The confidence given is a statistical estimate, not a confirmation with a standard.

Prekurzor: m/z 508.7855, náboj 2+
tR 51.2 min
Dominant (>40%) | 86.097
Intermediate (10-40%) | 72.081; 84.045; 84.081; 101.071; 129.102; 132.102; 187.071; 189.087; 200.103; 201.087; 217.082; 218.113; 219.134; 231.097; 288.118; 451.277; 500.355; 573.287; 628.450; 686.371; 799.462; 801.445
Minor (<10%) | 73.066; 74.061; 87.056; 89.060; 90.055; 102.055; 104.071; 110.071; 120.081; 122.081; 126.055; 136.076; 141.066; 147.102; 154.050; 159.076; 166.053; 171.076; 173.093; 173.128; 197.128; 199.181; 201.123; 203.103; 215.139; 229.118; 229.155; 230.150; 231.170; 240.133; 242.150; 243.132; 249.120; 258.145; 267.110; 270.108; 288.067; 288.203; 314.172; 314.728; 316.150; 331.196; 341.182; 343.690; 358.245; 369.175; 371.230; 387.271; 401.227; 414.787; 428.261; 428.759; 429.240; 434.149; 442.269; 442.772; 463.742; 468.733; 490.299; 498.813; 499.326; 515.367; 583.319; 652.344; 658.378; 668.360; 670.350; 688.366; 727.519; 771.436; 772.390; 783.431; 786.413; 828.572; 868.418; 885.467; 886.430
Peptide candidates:
#1 KESEVLLQA - secure, 98%
Chemical formula: C44H77N11O16 | Error: +1.4 ppm | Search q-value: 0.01 | Organism: Homo sapiens | Neutral mass: 1015.556 Da | Order not shown by the fragments: K1-E2, S3-V5
Fragment assignments: 90.055 y1 | 218.113 y2 | 331.196 y3 | 258.145 b2 | 573.287 b5 | 686.371 b6 | 343.690 b6^2+ | 799.462 b7 | 200.103 y2-H2O | 201.087 y2-NH3 | 314.172 y3-NH3 | 240.133 b2-H2O | 668.360 b6-H2O | 230.150 a2 | 658.378 a6 | 316.150 internal SEV | 72.081 V immonium | 84.045 E-H2O immonium | 84.081 K-NH3 immonium | 86.097 L/I immonium | 101.071 Q immonium | 102.055 E immonium
Apparently also in the isolation window: GETVKIVRI (2+, m/z 507.82): 132.102 y1 | 187.071 b2 | 288.118 b3 | 288.203 y2 | 387.271 y3 | 500.355 y4 | 628.450 y5 | 727.519 y6 | 828.572 y7

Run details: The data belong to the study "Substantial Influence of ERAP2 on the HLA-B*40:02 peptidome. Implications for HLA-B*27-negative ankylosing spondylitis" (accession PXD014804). The specimen is from Homo sapiens. Sample details: strain: HMy2.C1R transfected with HLA-B*40:02; material: B lymphoblastoid cells; extract: HLA class I-bound peptides (W6/32 immunoaffinity, acid elution). Enzyme: none (no digestion step). The mass spectrometer used was Q Exactive, with HCD as the fragmentation method.